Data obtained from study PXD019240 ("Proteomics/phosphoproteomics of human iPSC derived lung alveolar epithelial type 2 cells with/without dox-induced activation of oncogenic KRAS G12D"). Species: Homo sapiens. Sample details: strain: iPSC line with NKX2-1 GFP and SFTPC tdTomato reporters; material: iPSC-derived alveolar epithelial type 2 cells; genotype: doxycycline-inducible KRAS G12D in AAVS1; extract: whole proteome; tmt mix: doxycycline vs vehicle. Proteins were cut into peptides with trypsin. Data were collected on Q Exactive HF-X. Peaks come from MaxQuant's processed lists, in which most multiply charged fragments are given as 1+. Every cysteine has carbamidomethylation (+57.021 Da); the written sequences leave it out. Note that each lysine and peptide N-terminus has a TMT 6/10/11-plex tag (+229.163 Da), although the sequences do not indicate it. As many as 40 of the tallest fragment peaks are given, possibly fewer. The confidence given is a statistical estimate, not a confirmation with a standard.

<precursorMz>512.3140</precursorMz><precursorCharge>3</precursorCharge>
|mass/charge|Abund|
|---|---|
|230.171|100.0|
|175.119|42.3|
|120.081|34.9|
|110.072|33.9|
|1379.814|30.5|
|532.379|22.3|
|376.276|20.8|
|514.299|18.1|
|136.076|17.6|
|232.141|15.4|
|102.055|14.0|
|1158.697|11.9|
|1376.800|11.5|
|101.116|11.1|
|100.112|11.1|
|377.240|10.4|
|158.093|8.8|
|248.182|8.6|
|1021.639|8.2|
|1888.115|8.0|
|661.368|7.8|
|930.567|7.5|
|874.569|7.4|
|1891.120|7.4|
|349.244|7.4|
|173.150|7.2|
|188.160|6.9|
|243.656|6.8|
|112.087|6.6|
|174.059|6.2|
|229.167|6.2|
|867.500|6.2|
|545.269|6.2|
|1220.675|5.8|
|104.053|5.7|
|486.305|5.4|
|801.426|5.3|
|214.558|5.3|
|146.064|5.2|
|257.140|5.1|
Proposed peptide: FHFASALKR (prob. 99%)
Protein match: Endoplasmic reticulum transmembrane helix translocase (ATP13A1, Q9HD20)
Residues: 624-632
Explained peaks: 110.072 -> imm H | 112.087 -> imm R-NH3 | 120.081 -> imm F | 158.093 -> y1-NH3 | 175.119 -> y1 | 230.171 -> tag ion | 349.244 -> a1 | 377.240 -> b1 | 486.305 -> a2 | 514.299 -> b2 | 532.379 -> y2 | 661.368 -> b3 | 801.426 -> b5-H2O | 874.569 -> y6 | 1021.639 -> y7 | 1158.697 -> y8